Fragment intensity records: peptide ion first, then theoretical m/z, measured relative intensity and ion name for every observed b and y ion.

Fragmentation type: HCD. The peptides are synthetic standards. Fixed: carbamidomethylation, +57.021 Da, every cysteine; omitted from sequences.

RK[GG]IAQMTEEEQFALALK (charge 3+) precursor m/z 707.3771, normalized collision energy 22
- 147.113[450] [y1]
- 260.197[380] [y2]
- 292.187[40] [b4²⁺]
- 331.234[720] [y3]
- 356.217[360] [b5²⁺]
- 421.737[490] [b6²⁺]
- 444.318[450] [y4]
- 460.266[60] [y8²⁺]
- 472.261[780] [b7²⁺]
- 512.330[180] [b3]
- 515.355[470] [y5]
- 524.787[100] [y9²⁺]
- 536.782[800] [b8²⁺]
- 583.367[190] [b4]
- 589.309[130] [y10²⁺]
- 601.303[930] [b9²⁺]
- 639.832[270] [y11²⁺]
- 662.424[720] [y6]
- 665.825[760] [b10²⁺]
- 705.353[170] [y12²⁺]
- 711.426[640] [b5]
- 729.854[590] [b11²⁺]
- 790.482[790] [y7]
- 803.388[500] [b12²⁺]
- 838.907[600] [b13²⁺]
- 842.466[590] [b6]
- 895.449[630] [b14²⁺]
- 919.525[880] [y8]
- 930.967[580] [b15²⁺]
- 943.514[310] [b7]
- 987.509[340] [b16²⁺]
- 1048.567[1000] [y9]
- 1072.557[210] [b8]
- 1177.610[760] [y10]
- 1201.599[90] [b9]
- 1278.658[460] [y11]
- 1330.642[80] [b10]
- 1409.698[150] [y12]

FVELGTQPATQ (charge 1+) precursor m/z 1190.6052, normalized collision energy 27
- 147.076[20] [y1]
- 247.144[70] [b2]
- 248.124[120] [y2]
- 319.161[20] [y3]
- 376.187[200] [b3]
- 416.214[1000] [y4]
- 489.271[100] [b4]
- 544.273[130] [y5]
- 546.292[80] [b5]
- 645.320[30] [y6]
- 647.340[100] [b6]
- 702.342[50] [y7]
- 775.398[240] [b7]
- 815.426[80] [y8]
- 872.451[20] [b8]
- 943.488[30] [b9]
- 944.468[30] [y9]
- 1044.536[30] [b10]

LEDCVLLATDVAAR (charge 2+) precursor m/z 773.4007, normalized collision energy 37
- 175.119[240] [y1]
- 243.134[360] [b2]
- 246.156[60] [y2]
- 317.193[110] [y3]
- 358.161[280] [b3]
- 416.262[720] [y4]
- 518.192[90] [b4]
- 531.289[120] [y5]
- 617.260[70] [b5]
- 632.336[300] [y6]
- 703.373[850] [y7]
- 730.344[20] [b6]
- 816.457[850] [y8]
- 929.541[1000] [y9]
- 1028.610[220] [y10]
- 1188.641[100] [y11]
- 1303.667[160] [y12]
- 1432.710[10] [y13]

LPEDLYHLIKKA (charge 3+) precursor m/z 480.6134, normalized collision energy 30
- 211.144[44] [b2]
- 218.150[221] [y2]
- 346.245[147] [y3]
- 355.240[29] [y6²⁺]
- 434.714[73] [b7²⁺]
- 436.771[44] [y7²⁺]
- 455.214[73] [b4]
- 459.329[88] [y4]
- 493.313[73] [y8²⁺]
- 550.827[162] [y9²⁺]
- 572.413[88] [y5]
- 615.348[323] [y10²⁺]
- 663.874[1000] [y11²⁺]
- 709.472[73] [y6]
- 868.420[88] [b7]
- 872.535[44] [y7]
- 981.504[103] [b8]
- 1100.646[44] [y9]

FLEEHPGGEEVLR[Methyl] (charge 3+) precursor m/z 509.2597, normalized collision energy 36
- 189.135[120] [y1]
- 261.160[40] [b2]
- 302.219[20] [y2]
- 401.287[40] [y3]
- 435.738[150] [y8²⁺]
- 504.267[80] [y9²⁺]
- 530.330[50] [y4]
- 633.310[60] [y11²⁺]
- 659.372[20] [y5]
- 689.852[60] [y12²⁺]
- 716.394[80] [y6]
- 773.415[240] [y7]
- 870.468[1000] [y8]
- 1007.527[20] [y9]

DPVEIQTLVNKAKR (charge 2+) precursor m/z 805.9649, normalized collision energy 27
- 175.119[190] [y1]
- 213.087[90] [b2]
- 303.214[40] [y2]
- 312.155[190] [b3]
- 374.251[60] [y3]
- 441.198[480] [b4]
- 502.346[50] [y4]
- 529.327[20] [y9²⁺]
- 554.282[210] [b5]
- 585.870[130] [y10²⁺]
- 616.389[130] [y5]
- 650.391[180] [y11²⁺]
- 682.341[80] [b6]
- 699.925[90] [y12²⁺]
- 715.457[150] [y6]
- 748.451[1000] [y13²⁺]
- 828.541[130] [y7]
- 896.472[30] [b8]
- 929.589[260] [y8]
- 995.541[30] [b9]
- 1057.648[330] [y9]
- 1170.732[190] [y10]
- 1299.774[110] [y11]
- 1398.843[20] [y12]
- 1436.811[10] [b13]

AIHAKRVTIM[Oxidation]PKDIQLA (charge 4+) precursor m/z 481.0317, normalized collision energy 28
- 185.128[28] [b2]
- 203.139[493] [y2]
- 322.187[155] [b3]
- 339.214[14] [b6²⁺]
- 379.890[42] [b10³⁺]
- 393.224[42] [b4]
- 439.272[28] [b8²⁺]
- 454.939[28] [b12³⁺]
- 493.282[324] [b13³⁺]
- 495.814[127] [b9²⁺]
- 530.976[1000] [b14³⁺]
- 569.332[747] [b10²⁺]
- 573.663[366] [b15³⁺]
- 611.357[155] [b16³⁺]
- 617.858[42] [b11²⁺]
- 681.906[183] [b12²⁺]
- 739.419[268] [b13²⁺]
- 859.990[70] [b15²⁺]
- 990.621[28] [b9]
- 1137.656[56] [b10]

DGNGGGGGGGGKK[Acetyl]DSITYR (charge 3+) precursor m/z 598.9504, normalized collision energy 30
- 173.056[170] [b2]
- 175.119[80] [y1]
- 287.099[90] [b3]
- 338.182[60] [y2]
- 344.120[70] [b4]
- 401.142[20] [b5]
- 439.230[150] [y3]
- 526.790[30] [y8²⁺]
- 552.314[60] [y4]
- 555.301[30] [y9²⁺]
- 583.812[90] [y10²⁺]
- 612.323[210] [y11²⁺]
- 639.346[260] [y5]
- 640.833[300] [y12²⁺]
- 669.344[530] [y13²⁺]
- 697.855[760] [y14²⁺]
- 726.365[630] [y15²⁺]
- 754.373[180] [y6]
- 754.876[1000] [y16²⁺]
- 811.898[90] [y17²⁺]
- 924.479[180] [y7]

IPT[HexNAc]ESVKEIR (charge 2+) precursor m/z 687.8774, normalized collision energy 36
- 175.119[420] [y1]
- 288.203[1000] [y2]
- 417.246[150] [y3]
- 545.341[180] [y4]
- 644.409[150] [y5]
- 731.441[770] [y6]
- 860.484[550] [y7]

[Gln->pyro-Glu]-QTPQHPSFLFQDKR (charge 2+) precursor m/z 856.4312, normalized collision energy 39
- 175.119[360] [y1]
- 213.087[10] [b2]
- 303.214[1000] [y2]
- 310.140[60] [b3]
- 418.241[40] [y3]
- 438.198[20] [b4]
- 477.264[10] [y7²⁺]
- 546.299[40] [y4]
- 569.306[30] [y9²⁺]
- 575.257[120] [b5]
- 637.836[10] [y10²⁺]
- 693.368[80] [y5]
- 759.342[10] [b7]
- 806.452[70] [y6]
- 906.410[10] [b8]
- 953.520[60] [y7]
- 1019.495[20] [b9]
- 1040.552[120] [y8]
- 1137.605[830] [y9]
- 1274.664[70] [y10]
- 1402.723[10] [y11]

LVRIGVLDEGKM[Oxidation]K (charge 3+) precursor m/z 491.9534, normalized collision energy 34
- 147.113[50] [y1]
- 213.160[30] [b2]
- 240.136[60] [y4²⁺]
- 270.187[50] [b5²⁺]
- 294.148[130] [y2]
- 304.657[60] [y5²⁺]
- 319.721[40] [b6²⁺]
- 362.171[100] [y6²⁺]
- 369.261[80] [b3]
- 418.713[110] [y7²⁺]
- 422.243[30] [y3]
- 433.777[30] [b8²⁺]
- 479.265[190] [y4]
- 482.345[30] [b4]
- 539.366[380] [b5]
- 590.856[20] [b11²⁺]
- 608.307[170] [y5]
- 631.350[70] [y11²⁺]
- 638.435[1000] [b6]
- 680.884[90] [y12²⁺]
- 723.334[290] [y6]
- 751.519[90] [b7]
- 836.418[60] [y7]
- 866.546[170] [b8]
- 995.588[20] [b9]

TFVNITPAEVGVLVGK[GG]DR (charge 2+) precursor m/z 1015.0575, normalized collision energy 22
- 175.119[30] [y1]
- 249.123[50] [b2]
- 348.192[40] [b3]
- 462.235[110] [b4]
- 575.319[240] [b5]
- 589.305[140] [y4]
- 676.366[330] [b6]
- 677.378[90] [y12²⁺]
- 688.374[70] [y5]
- 727.902[70] [y13²⁺]
- 784.444[20] [y14²⁺]
- 801.458[100] [y6]
- 841.465[100] [y15²⁺]
- 890.999[130] [y16²⁺]
- 900.526[30] [y7]
- 957.548[200] [y8]
- 973.499[50] [b9]
- 1056.616[100] [y9]
- 1072.567[60] [b10]
- 1185.659[40] [y10]
- 1228.657[40] [b12]
- 1353.749[1000] [y12]
- 1440.810[30] [b14]
- 1454.796[460] [y13]
- 1567.880[50] [y14]
- 1681.923[30] [y15]